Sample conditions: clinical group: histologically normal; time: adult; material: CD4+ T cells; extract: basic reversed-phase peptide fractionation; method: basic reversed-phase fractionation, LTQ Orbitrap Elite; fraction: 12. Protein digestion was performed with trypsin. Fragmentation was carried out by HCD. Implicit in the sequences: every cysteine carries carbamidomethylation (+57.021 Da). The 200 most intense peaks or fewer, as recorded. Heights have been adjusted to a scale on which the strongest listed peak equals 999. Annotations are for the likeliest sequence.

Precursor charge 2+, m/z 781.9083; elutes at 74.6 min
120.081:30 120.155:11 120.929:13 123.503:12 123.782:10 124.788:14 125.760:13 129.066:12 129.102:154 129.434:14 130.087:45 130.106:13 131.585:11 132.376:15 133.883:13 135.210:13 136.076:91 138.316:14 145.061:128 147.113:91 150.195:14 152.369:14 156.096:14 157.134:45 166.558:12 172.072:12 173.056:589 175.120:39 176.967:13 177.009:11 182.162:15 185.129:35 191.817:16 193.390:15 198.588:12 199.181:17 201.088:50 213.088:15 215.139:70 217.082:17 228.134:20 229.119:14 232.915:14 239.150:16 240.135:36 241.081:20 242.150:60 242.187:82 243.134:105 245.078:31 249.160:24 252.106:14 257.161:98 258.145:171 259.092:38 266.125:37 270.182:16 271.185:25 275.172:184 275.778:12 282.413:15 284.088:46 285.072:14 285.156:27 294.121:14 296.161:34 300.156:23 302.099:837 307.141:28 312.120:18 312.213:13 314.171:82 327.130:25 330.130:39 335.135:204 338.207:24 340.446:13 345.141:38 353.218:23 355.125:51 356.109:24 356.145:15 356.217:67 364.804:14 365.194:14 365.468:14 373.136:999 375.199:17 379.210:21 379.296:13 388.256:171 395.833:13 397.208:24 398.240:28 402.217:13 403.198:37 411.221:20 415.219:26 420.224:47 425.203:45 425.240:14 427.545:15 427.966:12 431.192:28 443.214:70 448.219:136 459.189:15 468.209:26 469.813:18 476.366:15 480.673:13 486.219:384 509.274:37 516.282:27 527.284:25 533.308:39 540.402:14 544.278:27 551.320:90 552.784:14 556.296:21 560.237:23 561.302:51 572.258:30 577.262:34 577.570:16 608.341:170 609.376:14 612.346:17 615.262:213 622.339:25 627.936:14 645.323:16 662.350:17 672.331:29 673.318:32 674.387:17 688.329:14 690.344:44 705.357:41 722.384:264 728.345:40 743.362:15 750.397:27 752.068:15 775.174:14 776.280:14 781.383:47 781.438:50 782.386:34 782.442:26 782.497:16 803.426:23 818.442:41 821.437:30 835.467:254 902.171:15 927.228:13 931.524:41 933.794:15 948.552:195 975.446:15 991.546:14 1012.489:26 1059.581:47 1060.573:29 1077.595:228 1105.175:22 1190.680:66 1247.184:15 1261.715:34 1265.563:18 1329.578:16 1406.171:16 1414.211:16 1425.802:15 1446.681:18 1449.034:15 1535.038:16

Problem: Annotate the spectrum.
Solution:
m/z 147.113: y1 +K
m/z 275.172: y2 +Q
m/z 388.256: y3 +I
m/z 551.320: y4 +Y
m/z 608.341: y5 +G
m/z 722.384: y6 +N
m/z 835.467: y7 +I
m/z 948.552: y8 +L
m/z 1077.595: y9 +E
m/z 1190.680: y10 +L
m/z 1261.715: y11 +A
m/z 173.056: b1 +[Carbamyl]-E
m/z 302.099: b2 +E
m/z 373.136: b3 +A
m/z 486.219: b4 +L
m/z 615.262: b5 +E
m/z 728.345: b6 +L
m/z 1012.489: b9 +ING
m/z 129.102: y1-H2O
m/z 130.087: y1-NH3
m/z 257.161: y2-H2O
m/z 258.145: y2-NH3
m/z 533.308: y4-H2O
m/z 705.357: y6-NH3
m/z 818.442: y7-NH3
m/z 931.524: y8-NH3
m/z 1059.581: y9-H2O
m/z 284.088: b2-H2O
m/z 355.125: b3-H2O
m/z 468.209: b4-H2O
m/z 145.061: a1
m/z 345.141: a3
m/z 157.134: int AL-CO
m/z 172.072: int NG
m/z 185.129: int AL
m/z 201.088: int EA
m/z 215.139: int LE-CO
m/z 228.134: int IN
m/z 242.150: int IQ
m/z 243.134: int LE
m/z 285.156: int ING
m/z 296.161: int EAL-H2O
m/z 314.171: int EAL
m/z 335.135: int NGY
m/z 338.207: int LEL-H2O
m/z 356.217: int LEL
m/z 398.240: int LING
m/z 443.214: int EALE
m/z 448.219: int INGY
m/z 136.076: immonium Y
m/z 130.106: y1-H2O M+1

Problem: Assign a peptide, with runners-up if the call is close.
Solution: [Carbamyl]-EEALELINGYIQK (99%)